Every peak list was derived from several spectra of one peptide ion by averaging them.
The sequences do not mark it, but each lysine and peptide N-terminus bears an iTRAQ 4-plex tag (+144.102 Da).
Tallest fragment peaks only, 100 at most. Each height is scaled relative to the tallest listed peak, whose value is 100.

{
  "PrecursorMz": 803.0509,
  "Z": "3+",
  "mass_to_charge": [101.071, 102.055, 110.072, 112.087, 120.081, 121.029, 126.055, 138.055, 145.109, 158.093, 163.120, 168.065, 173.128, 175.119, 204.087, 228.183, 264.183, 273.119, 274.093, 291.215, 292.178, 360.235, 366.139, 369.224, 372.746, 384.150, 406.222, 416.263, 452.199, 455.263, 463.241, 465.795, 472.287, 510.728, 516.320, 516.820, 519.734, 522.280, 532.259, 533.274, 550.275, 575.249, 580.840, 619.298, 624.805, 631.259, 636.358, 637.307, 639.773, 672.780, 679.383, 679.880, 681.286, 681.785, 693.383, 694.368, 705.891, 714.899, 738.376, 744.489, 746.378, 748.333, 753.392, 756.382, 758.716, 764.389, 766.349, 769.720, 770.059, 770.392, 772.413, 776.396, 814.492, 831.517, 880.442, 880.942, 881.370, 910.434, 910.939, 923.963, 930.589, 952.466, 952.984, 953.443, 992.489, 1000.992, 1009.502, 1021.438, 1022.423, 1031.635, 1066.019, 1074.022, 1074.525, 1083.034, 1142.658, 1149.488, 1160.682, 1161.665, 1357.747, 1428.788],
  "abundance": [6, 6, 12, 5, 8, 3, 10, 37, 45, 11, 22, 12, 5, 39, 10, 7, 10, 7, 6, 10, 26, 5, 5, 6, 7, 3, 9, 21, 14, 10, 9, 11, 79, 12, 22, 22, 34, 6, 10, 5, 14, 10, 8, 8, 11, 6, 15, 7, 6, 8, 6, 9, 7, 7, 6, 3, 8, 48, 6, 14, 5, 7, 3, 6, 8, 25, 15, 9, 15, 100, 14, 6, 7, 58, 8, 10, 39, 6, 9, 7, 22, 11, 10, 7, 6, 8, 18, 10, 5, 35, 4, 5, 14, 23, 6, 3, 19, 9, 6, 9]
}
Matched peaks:
immonium Q: 101.07
immonium E: 102.06
immonium R-17: 112.09
immonium F: 120.08
whole tag: 145.11
y1-17: 158.09
y1: 175.12
a1: 264.18
b1: 292.18
internal-SK: 360.24
y5(2+): 372.75
b2: 406.22
y6(2+): 416.26
y4-17: 455.26
b3: 463.24
y7(2+): 465.80
y4: 472.29
y8(2+): 516.32
y8(2+) isotope: 516.82
a4: 522.28
b4-18: 532.26
b4: 550.28
y9(2+): 580.84
b5-18: 619.30
y10-17(2+): 636.36
b5: 637.31
y11-98(2+): 679.38
y11-98(2+) isotope: 679.88
y12-98(2+): 714.90
y5: 744.49
b6-18: 748.33
b6: 766.35
prec-98(3+): 770.39
y13-98(2+): 772.41
y6-17: 814.49
y6: 831.52
y15-98(2+): 880.44
y15-98(2+) isotope: 880.94
b7: 881.37
y16-98(2+): 923.96
y7: 930.59
y18-98(2+): 1009.50
b9-98: 1021.44
y8: 1031.64
y9-18: 1142.66
b10-98: 1149.49
y9: 1160.68
y11-98: 1357.75
y12-98: 1428.79
Assignment: FNGSSEDAS[Phospho]QETVSKPSLR
Confidence: 99%
Alternatives: none found
Modified residues: phosphorylation on S9 | Formula: C92[13C]6H160N27[15N]2O39P | Explained intensity: 64% | Protein: DNA replication licensing factor MCM6 (Mcm6, P97311) | Protein positions: 696-714 | Organism: Mus musculus | Order not shown by the fragments: A8-Q10, P16-L18

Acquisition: Source species: Mus musculus. The method of fragmentation was HCD.